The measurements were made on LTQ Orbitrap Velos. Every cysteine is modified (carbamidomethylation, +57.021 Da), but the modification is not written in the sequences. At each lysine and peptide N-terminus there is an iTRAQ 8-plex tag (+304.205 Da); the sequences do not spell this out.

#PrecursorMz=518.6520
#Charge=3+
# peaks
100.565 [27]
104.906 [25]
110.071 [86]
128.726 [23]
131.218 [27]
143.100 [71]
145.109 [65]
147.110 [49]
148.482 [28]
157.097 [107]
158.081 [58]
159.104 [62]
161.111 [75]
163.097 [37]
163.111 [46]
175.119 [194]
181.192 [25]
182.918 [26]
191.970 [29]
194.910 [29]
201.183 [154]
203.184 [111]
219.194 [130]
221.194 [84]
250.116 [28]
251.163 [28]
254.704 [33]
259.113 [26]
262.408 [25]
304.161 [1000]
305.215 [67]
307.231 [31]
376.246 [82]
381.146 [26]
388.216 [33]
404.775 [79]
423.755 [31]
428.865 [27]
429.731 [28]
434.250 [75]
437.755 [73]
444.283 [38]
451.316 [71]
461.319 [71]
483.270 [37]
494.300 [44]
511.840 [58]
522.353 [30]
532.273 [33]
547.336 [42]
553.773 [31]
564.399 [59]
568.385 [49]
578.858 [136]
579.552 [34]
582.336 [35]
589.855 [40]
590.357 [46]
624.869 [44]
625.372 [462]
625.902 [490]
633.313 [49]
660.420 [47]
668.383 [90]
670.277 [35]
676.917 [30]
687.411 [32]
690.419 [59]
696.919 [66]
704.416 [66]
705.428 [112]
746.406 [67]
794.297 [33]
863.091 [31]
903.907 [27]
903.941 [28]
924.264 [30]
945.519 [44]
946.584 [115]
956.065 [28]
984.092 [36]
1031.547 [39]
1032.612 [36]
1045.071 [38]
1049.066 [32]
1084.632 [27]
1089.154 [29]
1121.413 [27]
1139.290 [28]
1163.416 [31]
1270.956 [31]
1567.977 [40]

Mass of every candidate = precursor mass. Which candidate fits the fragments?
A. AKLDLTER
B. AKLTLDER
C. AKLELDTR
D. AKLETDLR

B.

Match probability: 0.99
Fragment matches:
y1 175.119
y2 304.161
y4 532.273
y5 633.313
y6 746.406
y7++ 589.855
b1 376.246
b2++ 404.775
b3++ 461.319
b4++ 511.840
b5++ 568.385
b6++ 625.902
b7++ 690.419
tag ion 305.215
y7++ M+1 590.357